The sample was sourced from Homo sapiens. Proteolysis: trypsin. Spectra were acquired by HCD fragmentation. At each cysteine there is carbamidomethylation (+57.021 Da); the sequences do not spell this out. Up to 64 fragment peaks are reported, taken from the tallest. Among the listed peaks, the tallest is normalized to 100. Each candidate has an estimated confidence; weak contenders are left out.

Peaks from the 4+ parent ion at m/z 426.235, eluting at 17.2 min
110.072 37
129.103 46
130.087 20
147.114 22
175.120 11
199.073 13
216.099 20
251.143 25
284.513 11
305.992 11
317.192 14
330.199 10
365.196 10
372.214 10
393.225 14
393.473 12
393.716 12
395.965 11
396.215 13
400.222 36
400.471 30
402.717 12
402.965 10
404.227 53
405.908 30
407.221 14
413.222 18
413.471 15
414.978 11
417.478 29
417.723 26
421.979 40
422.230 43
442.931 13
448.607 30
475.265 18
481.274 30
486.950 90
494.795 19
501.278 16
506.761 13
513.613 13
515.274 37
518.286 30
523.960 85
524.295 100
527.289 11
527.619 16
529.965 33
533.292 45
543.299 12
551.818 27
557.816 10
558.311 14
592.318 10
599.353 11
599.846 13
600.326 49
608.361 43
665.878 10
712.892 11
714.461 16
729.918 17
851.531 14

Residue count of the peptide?
The peptide is 14 residues long.

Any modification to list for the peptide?
No, none to report.

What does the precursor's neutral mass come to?
That works out to 1700.911 Da: (m/z − 1.00728) × 4.

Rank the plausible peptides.
1. NEDKLNHHQRIGLK (prob. 99%)

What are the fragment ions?
110.072: imm(H)
129.103: y1-H2O
130.087: y1-NH3
147.114: y1
216.099: a2
284.513: y7+++
330.199: y8+++
365.196: internal-LNH
405.908: y10+++
421.979: precursor-NH3++++
422.230: internal-HQR
448.607: y11+++
486.950: y12+++
494.795: y8++
529.965: y13+++
543.299: y9-NH3++
551.818: y9++
599.846: y10-NH3++
608.361: y10++
714.461: y6
729.918: y12++
851.531: y7

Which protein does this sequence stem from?
DNA polymerase beta (POLB, P06746), residues 128 to 141.

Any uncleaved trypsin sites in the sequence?
2 missed, following K4 and R10.

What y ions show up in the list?
y1, y6, y7, y8, y9, y10, y11, y12 and y13.

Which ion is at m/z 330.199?
The ion y8+++ accounts for m/z 330.199: the last 8 residues (HHQRIGLK), charge 3+.